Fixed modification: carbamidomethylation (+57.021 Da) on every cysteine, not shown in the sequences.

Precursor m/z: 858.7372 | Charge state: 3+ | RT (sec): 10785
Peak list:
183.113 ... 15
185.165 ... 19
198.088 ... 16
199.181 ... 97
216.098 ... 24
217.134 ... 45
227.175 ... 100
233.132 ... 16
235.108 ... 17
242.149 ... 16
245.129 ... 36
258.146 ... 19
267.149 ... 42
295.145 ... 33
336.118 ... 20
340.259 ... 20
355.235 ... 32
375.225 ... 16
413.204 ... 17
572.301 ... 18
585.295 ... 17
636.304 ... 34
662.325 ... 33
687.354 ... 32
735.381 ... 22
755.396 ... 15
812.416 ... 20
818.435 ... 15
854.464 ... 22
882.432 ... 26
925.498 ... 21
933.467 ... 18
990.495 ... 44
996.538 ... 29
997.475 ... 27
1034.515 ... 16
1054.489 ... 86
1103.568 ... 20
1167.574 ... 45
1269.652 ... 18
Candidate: ILQSPSEVGYDAM(+15.99)LGDFVNM(+15.99)VEK (prob. 0.99)
Calculated monoisotopic mass: 2573.2029 Da; Share of listed intensity explained: 55%; Cleavages seen: 9 of 22; Species: Taeniopygia guttata; Precursor neutral mass: 2573.190 Da; Order not shown by the fragments: S4-E7, G9-M13, D16-V18, N19-M20, V21-K23
Fragment assignments: 198.088 int(QS-H2O); 199.181 a2+; 216.098 int(QS); 227.175 b2+; 242.149 int(LQ); 258.146 y2-H2O+; 336.118 int(GYD); 355.235 b3+; 375.225 y3+; 413.204 int(PSEV); 636.304 y5+; 755.396 b7+; 854.464 b8+; 933.467 y8-CH4SO+; 990.495 y9-CH4SO+; 997.475 y8+; 1054.489 y9+; 1167.574 y10+

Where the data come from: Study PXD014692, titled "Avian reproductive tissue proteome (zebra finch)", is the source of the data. The origin of the sample is Taeniopygia guttata. Experimental condition: run type: fraction series; extract: RIPA buffer protein extract, SDS-PAGE in-gel tryptic digest. Proteins were cut into peptides with trypsin. Acquisition: HCD on Q Exactive.